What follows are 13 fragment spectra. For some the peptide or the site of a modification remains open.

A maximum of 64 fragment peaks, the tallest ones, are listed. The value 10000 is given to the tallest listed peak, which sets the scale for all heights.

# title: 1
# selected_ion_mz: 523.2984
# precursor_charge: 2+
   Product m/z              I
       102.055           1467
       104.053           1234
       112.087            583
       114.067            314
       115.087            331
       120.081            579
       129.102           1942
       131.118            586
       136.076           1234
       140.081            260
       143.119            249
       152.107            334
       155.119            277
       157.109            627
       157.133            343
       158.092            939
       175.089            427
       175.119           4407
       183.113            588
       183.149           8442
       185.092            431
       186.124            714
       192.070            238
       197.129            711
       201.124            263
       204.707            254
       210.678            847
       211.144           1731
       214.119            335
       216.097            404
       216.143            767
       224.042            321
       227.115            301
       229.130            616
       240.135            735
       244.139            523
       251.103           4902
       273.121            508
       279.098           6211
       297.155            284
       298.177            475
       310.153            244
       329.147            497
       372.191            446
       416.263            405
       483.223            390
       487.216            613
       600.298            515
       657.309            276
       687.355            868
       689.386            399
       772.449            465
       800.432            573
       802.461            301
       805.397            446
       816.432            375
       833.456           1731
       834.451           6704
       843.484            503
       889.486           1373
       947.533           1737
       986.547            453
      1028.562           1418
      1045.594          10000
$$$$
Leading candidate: RSIAW(ox)GIAR
Reliability: tentative
Measured neutral mass: 1044.582 Da
Fragment matches: 175.12 y1; 416.26 y4; 689.39 y6; 802.46 y7; 889.49 y8; 244.14 b2; 687.36 b6; 800.43 b7; 157.11 y1-H2O; 158.09 y1-NH3; 229.13 y2-NH3; 227.12 b2-NH3; 216.14 a2; 772.45 a7; 1045.59 prec; 112.09 Imm-R-NH3

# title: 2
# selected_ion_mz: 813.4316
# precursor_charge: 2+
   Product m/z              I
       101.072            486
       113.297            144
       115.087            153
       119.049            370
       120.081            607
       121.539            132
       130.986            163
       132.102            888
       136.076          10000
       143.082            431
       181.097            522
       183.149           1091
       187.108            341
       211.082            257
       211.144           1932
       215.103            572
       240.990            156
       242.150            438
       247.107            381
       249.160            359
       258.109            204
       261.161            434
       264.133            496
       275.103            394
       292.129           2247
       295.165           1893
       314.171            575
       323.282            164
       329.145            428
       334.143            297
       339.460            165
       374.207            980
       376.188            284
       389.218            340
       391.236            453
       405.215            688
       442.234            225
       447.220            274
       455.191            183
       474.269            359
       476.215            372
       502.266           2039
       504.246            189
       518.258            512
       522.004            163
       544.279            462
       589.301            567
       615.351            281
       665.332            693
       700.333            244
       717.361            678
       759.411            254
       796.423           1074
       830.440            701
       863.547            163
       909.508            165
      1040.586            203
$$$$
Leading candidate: AAADFLQIPLYQYL
Reliability: confident
Measured neutral mass: 1624.849 Da
Fragment matches: 132.10 y1; 295.17 y2; 796.42 y6; 909.51 y7; 143.08 b2; 329.15 b4; 476.22 b5; 589.30 b6; 717.36 b7; 830.44 b8; 1040.59 b10; 405.22 y3-H2O; 700.33 b7-NH3; 115.09 a2; 183.15 IP-CO internal; 211.14 IP internal; 242.15 LQ internal; 258.11 AAD internal; 261.16 FL internal; 264.13 YQ-CO internal; 292.13 YQ internal; 334.14 ADF internal; 374.21 PLY internal; 376.19 DFL internal; 389.22 FLQ internal; 455.19 YQY internal; 502.27 PLYQ internal; 504.25 DFLQ internal; 665.33 PLYQY internal; 101.07 Imm-Q; 120.08 Imm-F; 136.08 Imm-Y

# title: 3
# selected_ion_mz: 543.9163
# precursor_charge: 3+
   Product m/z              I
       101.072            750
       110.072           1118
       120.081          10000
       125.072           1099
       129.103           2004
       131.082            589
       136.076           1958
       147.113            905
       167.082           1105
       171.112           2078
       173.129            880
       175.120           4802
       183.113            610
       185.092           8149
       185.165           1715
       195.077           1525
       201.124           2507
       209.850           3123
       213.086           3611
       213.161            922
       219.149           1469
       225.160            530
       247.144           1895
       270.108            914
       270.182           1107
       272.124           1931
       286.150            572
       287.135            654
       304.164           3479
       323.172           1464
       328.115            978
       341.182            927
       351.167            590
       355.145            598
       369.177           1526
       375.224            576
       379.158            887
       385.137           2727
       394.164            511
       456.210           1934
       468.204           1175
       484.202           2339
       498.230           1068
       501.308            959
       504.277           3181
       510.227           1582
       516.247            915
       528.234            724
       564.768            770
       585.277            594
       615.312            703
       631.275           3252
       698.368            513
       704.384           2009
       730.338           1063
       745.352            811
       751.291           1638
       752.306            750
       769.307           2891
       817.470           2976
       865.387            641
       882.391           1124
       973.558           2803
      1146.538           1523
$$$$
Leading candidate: DPDGVFVLSGDSLER with an aluminium ion in place of three protons (+23.958 Da); the site is not settled
Reliability: fairly confident
Measured neutral mass: 1628.727 Da
Fragment matches: 175.12 y1; 304.16 y2; 504.28 y4; 394.16 y7^2+; 1146.54 y10; 213.09 b2; 328.12 b3; 385.14 b4; 484.20 b5; 631.28 b6; 730.34 b7; 286.15 y2-H2O; 287.14 y2-NH3; 769.31 y7-H2O; 882.39 y8-H2O; 564.77 y10-H2O^2+; 195.08 b2-H2O; 185.09 a2; 456.21 a5; 173.13 LS-CO internal; 183.11 LS-H2O internal; 185.17 VL-CO internal; 201.12 LS internal; 213.16 VL internal; 219.15 VF-CO internal; 247.14 VF internal; 270.11 PDG internal; 272.12 DGV internal; 369.18 PDGV internal; 516.25 PDGVF internal; 615.31 PDGVFV internal; 120.08 Imm-F

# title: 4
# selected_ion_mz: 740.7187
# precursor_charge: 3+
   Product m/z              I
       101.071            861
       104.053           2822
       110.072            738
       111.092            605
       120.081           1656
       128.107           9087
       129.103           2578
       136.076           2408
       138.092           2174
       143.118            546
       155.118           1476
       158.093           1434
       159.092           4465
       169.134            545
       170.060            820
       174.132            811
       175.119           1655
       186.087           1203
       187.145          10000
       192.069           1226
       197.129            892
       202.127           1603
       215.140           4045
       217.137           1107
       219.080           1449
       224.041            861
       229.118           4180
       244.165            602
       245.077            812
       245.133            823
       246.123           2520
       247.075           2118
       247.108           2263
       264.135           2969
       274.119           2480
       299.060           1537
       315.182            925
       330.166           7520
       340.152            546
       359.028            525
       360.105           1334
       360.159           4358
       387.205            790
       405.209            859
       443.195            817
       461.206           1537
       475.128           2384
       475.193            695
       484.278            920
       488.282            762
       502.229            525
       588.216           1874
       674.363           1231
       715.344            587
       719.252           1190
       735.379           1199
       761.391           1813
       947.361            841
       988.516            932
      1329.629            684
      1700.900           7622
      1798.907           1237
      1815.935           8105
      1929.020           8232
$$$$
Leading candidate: QYLN(deam)SSRPTAINLSWALER
Reliability: leaning
Measured neutral mass: 2219.134 Da
Fragment matches: 175.12 y1; 488.28 y4; 674.36 y5; 761.39 y6; 988.52 y8; 1700.90 y15; 1815.94 y16; 1929.02 y17; 405.21 b3; 158.09 y1-NH3; 1798.91 y16-NH3; 274.12 b2-H2O; 387.21 b3-H2O; 502.23 b4-H2O; 1329.63 b12-NH3; 101.07 a1; 264.14 a2; 136.08 Imm-Y; 159.09 Imm-W

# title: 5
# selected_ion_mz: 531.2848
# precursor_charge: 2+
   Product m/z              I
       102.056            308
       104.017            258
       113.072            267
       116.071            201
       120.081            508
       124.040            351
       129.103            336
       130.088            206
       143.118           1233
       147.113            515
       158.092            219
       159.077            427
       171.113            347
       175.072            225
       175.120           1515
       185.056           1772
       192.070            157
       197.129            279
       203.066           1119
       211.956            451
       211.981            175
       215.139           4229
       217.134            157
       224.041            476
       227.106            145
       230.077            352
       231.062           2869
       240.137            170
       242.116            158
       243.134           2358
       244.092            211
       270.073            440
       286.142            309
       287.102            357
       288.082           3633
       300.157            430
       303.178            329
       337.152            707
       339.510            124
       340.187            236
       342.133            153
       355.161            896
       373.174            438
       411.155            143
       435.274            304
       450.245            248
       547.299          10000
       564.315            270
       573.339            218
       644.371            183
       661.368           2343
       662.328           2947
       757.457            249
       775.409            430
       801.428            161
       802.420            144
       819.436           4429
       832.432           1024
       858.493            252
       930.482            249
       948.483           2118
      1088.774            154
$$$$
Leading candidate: no reliable match
Measured neutral mass: 1060.555 Da

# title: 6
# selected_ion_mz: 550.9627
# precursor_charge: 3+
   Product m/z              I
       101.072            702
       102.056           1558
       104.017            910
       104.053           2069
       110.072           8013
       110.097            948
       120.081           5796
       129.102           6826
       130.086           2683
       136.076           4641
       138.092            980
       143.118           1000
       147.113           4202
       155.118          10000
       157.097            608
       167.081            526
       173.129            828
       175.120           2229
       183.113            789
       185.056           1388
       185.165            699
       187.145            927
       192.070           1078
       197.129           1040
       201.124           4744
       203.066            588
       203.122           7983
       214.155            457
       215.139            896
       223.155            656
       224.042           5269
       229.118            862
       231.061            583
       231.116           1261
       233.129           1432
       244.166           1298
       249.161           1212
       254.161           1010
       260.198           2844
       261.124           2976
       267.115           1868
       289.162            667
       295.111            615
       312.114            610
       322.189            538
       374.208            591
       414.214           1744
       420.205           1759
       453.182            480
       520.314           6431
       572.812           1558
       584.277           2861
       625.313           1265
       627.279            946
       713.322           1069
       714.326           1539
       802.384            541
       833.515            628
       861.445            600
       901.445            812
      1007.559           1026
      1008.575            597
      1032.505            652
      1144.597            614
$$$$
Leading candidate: VMYIHC[+71.0371]TLVPYIK
Reliability: fairly confident
Measured neutral mass: 1649.866 Da
Fragment matches: 147.11 y1; 260.20 y2; 520.31 y4; 833.52 y7; 1007.56 y8; 572.81 y9^2+; 231.12 b2; 1032.51 b8; 129.10 y1-H2O; 130.09 y1-NH3; 203.12 a2; 374.21 PYI internal; 414.21 YIH internal; 104.05 Imm-M; 110.07 Imm-H; 136.08 Imm-Y

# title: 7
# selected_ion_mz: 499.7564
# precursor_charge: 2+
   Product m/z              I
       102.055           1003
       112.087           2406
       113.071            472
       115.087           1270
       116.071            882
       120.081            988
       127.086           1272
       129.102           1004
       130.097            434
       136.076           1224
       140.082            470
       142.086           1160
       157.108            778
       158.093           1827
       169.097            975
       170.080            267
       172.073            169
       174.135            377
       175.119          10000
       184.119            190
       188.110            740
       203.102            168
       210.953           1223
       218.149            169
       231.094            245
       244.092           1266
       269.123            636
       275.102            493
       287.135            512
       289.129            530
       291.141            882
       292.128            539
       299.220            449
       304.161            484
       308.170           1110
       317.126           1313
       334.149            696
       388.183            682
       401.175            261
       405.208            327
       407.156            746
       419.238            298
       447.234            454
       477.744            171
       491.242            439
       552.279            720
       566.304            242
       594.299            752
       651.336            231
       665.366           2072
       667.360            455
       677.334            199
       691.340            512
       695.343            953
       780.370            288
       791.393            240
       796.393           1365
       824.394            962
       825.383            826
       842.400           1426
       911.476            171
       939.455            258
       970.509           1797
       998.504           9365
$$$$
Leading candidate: RFTE(me)FER
Reliability: leaning
Measured neutral mass: 997.498 Da
Fragment matches: 175.12 y1; 304.16 y2; 594.30 y4; 842.40 y6; 695.34 b5; 824.39 b6; 157.11 y1-H2O; 158.09 y1-NH3; 287.14 y2-NH3; 825.38 y6-NH3; 677.33 b5-H2O; 667.36 a5; 796.39 a6; 491.24 prec-NH3^2+; 998.50 prec; 102.06 Imm-E; 112.09 Imm-R-NH3; 120.08 Imm-F

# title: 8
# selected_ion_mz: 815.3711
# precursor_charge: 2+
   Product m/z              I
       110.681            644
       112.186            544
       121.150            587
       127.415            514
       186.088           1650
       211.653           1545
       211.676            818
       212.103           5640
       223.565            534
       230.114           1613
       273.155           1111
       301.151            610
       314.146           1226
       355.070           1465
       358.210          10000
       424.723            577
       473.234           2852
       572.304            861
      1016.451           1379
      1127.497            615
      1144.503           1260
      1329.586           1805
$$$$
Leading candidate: ATGAGQQDQ(deam)AEVDPNK
Reliability: fairly confident
Measured neutral mass: 1628.728 Da
Fragment matches: 358.21 y3; 473.23 y4; 572.30 y5; 1016.45 y9; 1144.50 y10; 1329.59 y12; 230.11 b3; 301.15 b4; 1127.50 y10-NH3; 212.10 b3-H2O; 273.16 a4; 186.09 GQ internal; 314.15 GQQ internal

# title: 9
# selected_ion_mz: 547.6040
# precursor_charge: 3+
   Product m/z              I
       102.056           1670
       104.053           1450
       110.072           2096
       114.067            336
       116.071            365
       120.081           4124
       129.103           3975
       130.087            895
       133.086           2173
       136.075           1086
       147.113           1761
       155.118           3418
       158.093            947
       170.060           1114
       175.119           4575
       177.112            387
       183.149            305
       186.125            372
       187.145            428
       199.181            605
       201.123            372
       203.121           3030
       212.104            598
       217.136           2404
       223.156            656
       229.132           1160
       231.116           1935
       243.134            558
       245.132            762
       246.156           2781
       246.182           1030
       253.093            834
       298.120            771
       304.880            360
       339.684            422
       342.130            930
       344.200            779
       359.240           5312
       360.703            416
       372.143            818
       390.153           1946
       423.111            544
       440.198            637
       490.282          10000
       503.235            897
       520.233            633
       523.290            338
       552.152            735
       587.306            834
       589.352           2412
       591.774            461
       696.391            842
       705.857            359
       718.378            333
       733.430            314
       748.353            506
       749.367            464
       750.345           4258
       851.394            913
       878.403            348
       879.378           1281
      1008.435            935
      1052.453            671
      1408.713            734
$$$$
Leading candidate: VMIIPTDEEVMIAR + an aluminium ion in place of three protons (+23.958 Da) (site open)
Reliability: fairly confident
Measured neutral mass: 1639.790 Da
Fragment matches: 175.12 y1; 246.16 y2; 359.24 y3; 490.28 y4; 589.35 y5; 705.86 y12^2+; 231.12 b2; 344.20 b3; 1052.45 b9; 158.09 y1-NH3; 229.13 y2-NH3; 203.12 a2; 102.06 Imm-E; 104.05 Imm-M

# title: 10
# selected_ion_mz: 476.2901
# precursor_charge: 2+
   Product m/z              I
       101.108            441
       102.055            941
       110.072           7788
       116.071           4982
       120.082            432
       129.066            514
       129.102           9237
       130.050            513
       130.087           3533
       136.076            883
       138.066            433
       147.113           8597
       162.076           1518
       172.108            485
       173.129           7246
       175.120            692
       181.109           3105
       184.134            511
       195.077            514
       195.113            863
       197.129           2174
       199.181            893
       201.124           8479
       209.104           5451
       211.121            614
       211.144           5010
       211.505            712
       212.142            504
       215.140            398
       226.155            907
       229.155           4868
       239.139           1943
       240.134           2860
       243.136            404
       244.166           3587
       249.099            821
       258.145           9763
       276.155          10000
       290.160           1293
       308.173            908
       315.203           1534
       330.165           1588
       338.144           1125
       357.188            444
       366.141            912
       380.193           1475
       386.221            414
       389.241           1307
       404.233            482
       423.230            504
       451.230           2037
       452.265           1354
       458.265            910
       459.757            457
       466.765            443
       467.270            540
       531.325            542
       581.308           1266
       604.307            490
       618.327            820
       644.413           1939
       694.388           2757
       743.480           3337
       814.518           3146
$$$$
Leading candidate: no reliable match
Measured neutral mass: 950.566 Da

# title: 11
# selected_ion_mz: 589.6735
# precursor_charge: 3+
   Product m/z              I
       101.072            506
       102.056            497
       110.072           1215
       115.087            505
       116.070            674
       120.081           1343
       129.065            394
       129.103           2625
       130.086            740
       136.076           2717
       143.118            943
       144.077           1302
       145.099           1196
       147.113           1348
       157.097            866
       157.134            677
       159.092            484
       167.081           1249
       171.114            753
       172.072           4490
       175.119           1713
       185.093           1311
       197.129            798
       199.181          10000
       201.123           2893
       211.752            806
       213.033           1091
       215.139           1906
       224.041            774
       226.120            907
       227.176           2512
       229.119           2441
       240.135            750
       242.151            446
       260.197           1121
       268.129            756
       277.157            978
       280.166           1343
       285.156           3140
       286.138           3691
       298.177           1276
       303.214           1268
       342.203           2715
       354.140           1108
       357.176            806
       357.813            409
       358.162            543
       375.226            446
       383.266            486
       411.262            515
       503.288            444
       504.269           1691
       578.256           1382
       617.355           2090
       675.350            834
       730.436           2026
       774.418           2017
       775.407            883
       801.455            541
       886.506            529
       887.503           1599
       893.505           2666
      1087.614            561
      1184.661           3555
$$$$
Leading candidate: LLDLGAPSIIVQN(deam)EKR
Reliability: tentative
Other candidates: LLDLGAPSIIVQ(deam)NEKR, tentative
Measured neutral mass: 1765.999 Da
Fragment matches, taking the likeliest candidate: 175.12 y1; 303.21 y2; 675.35 y5; 774.42 y6; 887.50 y7; 1087.61 y9; 1184.66 y10; 227.18 b2; 342.20 b3; 199.18 a2; 226.12 GAP internal; 242.15 LGA internal; 280.17 PSI-H2O internal; 298.18 PSI internal; 357.18 DLGA internal; 411.26 PSII internal; 101.07 Imm-Q; 102.06 Imm-E

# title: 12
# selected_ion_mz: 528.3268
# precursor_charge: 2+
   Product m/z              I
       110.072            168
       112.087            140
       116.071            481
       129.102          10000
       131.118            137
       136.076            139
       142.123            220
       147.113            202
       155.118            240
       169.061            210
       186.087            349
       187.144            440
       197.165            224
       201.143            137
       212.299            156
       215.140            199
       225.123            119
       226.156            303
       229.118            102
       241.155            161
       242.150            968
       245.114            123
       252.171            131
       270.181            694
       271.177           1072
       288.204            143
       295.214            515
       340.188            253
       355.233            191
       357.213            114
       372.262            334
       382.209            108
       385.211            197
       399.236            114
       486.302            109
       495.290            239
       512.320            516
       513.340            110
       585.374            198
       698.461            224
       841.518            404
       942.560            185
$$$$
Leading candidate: LTE(me)LVNPKK
Reliability: tentative
Measured neutral mass: 1054.639 Da
Fragment matches: 147.11 y1; 372.26 y3; 486.30 y4; 585.37 y5; 698.46 y6; 841.52 y7; 942.56 y8; 215.14 b2; 129.10 y1-H2O; 355.23 y3-NH3; 340.19 b3-H2O; 187.14 a2

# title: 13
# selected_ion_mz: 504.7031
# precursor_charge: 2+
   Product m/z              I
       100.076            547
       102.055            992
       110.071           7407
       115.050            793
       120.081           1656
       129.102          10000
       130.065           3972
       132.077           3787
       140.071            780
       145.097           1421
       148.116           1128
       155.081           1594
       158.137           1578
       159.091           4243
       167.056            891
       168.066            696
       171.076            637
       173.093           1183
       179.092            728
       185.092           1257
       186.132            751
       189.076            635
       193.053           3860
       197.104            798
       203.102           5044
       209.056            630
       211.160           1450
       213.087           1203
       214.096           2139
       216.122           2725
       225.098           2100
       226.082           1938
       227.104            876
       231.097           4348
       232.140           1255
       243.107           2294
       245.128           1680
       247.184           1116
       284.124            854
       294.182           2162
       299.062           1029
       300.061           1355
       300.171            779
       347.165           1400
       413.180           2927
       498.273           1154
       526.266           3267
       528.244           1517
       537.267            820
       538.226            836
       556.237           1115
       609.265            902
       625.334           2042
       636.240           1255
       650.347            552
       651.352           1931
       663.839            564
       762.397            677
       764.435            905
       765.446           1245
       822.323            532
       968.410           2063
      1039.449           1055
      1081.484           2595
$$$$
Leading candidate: WWC[+71.0371]N[+0.9840]DGR
Reliability: tentative
Measured neutral mass: 1007.392 Da
Fragment matches: 232.14 y2; 347.17 y3; 636.24 y5; 822.32 y6; 159.09 Imm-W

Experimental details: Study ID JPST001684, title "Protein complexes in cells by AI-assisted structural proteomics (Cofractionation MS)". Species sampled: Bacillus subtilis subsp. subtilis str. 168. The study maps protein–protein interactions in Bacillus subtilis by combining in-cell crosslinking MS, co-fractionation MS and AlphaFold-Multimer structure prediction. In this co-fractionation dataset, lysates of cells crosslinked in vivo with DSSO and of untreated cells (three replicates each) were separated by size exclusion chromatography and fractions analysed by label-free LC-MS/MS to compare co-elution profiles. The protease here was trypsin. The instrument was Q Exactive.